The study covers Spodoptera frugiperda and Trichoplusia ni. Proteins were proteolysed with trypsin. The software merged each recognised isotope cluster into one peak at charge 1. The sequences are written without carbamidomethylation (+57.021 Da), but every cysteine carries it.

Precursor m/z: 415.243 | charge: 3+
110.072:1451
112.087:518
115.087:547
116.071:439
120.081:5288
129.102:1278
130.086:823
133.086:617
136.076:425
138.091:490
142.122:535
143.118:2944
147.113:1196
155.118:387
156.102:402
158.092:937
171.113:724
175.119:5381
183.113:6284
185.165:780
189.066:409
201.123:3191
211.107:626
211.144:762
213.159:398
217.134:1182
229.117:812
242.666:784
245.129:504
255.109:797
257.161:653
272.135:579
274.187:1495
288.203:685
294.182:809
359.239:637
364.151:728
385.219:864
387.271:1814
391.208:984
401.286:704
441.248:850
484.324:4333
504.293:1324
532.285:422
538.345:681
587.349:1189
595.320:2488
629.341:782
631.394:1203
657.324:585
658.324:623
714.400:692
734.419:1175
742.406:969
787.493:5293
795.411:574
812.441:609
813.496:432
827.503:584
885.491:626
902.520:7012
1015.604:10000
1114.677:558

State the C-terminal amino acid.
It is arginine (R).

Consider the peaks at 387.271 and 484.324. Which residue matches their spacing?
Here the gap is 97.053, a match for proline (P) with its residue mass of 97.053.

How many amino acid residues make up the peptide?
The peptide is 10 residues long.

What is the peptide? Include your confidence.
EVLDRFPLVR - 99%

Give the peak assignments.
y1 (175.119), y2 (274.187), y3 (387.271), y4 (484.324), y4²⁺ (242.666), y5 (631.394), y6 (787.493), y7 (902.520), y8 (1015.604), y9 (1114.677), b2 (229.117), y1-NH3 (158.092), y2-NH3 (257.161), y7-NH3 (885.491), b2-H2O (211.107), b5-H2O (595.320), a2 (201.123), int(VL-CO) (185.165), int(PL) (211.144), int(VL) (213.159), int(FP-CO) (217.134), int(FP) (245.129), int(DR) (272.135), int(LDR) (385.219), int(LDRF) (532.285), imm. R-NH3 (112.087), imm. F (120.081)

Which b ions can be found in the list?
b2.

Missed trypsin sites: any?
missed=1; after R5.

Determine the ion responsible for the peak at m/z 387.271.
m/z 387.271 is y3: the last 3 residues (LVR), charge 1+.

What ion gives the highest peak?
m/z 1015.604 is identified as y8, representing the last 8 residues (LDRFPLVR), charge 1+.